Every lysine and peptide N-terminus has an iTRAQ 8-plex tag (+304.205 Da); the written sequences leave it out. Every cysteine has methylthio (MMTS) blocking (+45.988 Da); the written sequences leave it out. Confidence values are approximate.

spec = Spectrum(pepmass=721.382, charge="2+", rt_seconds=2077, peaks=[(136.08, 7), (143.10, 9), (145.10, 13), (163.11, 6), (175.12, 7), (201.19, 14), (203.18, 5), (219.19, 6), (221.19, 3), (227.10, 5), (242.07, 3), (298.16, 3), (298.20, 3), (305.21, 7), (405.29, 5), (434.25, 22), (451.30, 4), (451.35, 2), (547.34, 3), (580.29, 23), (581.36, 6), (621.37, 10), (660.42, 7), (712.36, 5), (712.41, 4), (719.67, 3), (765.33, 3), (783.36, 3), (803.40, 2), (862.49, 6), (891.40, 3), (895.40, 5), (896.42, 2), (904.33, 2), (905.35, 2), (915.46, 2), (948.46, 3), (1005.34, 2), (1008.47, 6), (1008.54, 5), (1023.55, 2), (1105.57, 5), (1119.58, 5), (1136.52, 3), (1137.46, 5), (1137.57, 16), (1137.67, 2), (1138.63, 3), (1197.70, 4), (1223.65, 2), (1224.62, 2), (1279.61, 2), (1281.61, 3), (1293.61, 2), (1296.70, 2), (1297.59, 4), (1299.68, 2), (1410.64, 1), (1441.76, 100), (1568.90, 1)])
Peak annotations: 175.12 = y1 | 580.29 = y4 | 434.25 = b1 | 547.34 = b2 | 660.42 = b3 | 862.49 = b5 | 1441.76 = prec | 136.08 = imm Y | 305.21 = tag ion
Rank 1: ELISDNQYR, 98%
PTMs: only the fixed ones | Calculated monoisotopic mass: 1440.7516 Da | Intensity explained: 45% | Backbone bonds with an ion: 5 of 8 | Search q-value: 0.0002

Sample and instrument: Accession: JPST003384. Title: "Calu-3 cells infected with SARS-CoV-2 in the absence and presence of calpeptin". Origin (species): Homo sapiens. The sample: strain: Calu-3; material: cells. The protease used was trypsin. The spectra were recorded on TripleTOF 5600.